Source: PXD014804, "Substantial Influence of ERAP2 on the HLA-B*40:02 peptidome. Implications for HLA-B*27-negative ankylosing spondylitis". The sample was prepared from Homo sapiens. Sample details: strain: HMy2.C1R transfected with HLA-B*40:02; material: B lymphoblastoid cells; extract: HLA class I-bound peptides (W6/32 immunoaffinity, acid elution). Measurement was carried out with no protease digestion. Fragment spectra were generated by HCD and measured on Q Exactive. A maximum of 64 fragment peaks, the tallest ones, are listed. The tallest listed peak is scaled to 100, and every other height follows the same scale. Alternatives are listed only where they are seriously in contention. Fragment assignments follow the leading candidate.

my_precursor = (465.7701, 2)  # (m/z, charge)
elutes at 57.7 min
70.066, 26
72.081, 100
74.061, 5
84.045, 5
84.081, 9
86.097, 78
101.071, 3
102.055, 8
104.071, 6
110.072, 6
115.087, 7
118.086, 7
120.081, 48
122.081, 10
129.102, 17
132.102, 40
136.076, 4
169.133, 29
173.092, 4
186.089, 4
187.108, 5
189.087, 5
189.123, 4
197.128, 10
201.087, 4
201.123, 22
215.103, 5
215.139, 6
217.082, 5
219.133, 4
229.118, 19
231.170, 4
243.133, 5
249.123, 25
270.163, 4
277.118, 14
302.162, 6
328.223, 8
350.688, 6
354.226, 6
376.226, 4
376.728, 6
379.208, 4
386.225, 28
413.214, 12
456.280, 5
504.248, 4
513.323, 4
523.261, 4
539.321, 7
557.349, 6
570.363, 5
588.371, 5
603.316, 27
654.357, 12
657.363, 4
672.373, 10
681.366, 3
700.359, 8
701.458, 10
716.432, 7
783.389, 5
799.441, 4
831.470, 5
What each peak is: 132.102 (y1+), 231.170 (y2+), 328.223 (y3+), 716.432 (y6+), 831.470 (y7+), 215.103 (b2+), 456.280 (b4+), 603.316 (b5+), 302.162 (b5++), 350.688 (b6++), 799.441 (b7+), 539.321 (b5-CH4SO+), 187.108 (a2+), 169.133 (int(PV-CO)), 197.128 (int(PV)), 504.248 (int(DKLM(+15.99))), 70.066 (P immonium), 72.081 (V immonium), 84.081 (K-NH3 immonium), 86.097 (L/I immonium)
First choice: VDKLM(+15.99)PVI
Conf.: 99%
Modified residues: oxidation on M5
Formula: C42H75N9O12S
Explained intensity: 50%
Protein: Glutamine--fructose-6-phosphate aminotransferase [isomerizing] 1 (GFPT1, Q06210)
Position in protein: 601-608
Taxon: Homo sapiens
Measured neutral mass: 929.526 Da